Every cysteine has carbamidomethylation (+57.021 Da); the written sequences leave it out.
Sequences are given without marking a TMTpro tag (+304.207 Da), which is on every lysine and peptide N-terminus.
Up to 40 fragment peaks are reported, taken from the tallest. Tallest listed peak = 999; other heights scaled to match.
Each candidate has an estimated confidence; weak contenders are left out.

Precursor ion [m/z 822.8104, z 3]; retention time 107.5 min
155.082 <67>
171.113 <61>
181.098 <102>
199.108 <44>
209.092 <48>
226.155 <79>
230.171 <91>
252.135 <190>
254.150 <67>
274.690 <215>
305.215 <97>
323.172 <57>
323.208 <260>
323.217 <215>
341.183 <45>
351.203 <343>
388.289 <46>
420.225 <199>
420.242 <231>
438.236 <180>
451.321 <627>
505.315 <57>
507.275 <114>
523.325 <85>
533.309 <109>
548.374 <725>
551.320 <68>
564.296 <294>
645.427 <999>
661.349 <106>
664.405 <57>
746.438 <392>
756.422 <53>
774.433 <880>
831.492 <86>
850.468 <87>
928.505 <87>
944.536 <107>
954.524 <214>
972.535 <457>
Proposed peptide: DSGPLPTPPGVSLLGEPPK 99%
Mods: only the fixed ones
Precursor mass error: +2.7 ppm
Share of listed intensity explained: 85%
Bonds covered: 10 of 18
Observed mass: 2465.409 Da
Assignments:
* 645.427 = y3
* 774.433 = b5
* 548.374 = y2
* 451.321 = y1
* 972.535 = b7
* 746.438 = a5
* 351.203 = internal PPGV
* 564.296 = b3
* 420.242 = b1
* 323.217 = y3++
* 274.690 = y2++
* 954.524 = b7-H2O
* 252.135 = internal PPG
* 438.236 = internal PPGVS
* 507.275 = b2
* 944.536 = a7
* 661.349 = b4
* 181.098 = internal PT-H2O
* 305.215 = cleaved tag
* 831.492 = y5
* 551.320 = internal PPGVSL
* 254.150 = internal PGV
* 155.082 = internal GP
* 171.113 = internal LG
* 756.422 = b5-H2O
* 341.183 = internal PGVS
* 199.108 = internal PT

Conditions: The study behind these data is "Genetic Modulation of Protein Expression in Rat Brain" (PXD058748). The sample analysed here came from Rattus norvegicus. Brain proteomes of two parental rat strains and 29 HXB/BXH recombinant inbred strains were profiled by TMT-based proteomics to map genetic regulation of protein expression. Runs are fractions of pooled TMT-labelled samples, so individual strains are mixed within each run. Sample conditions: material: whole brain. The proteins had been digested by trypsin. MS instrument: Orbitrap Fusion | fragmentation: HCD.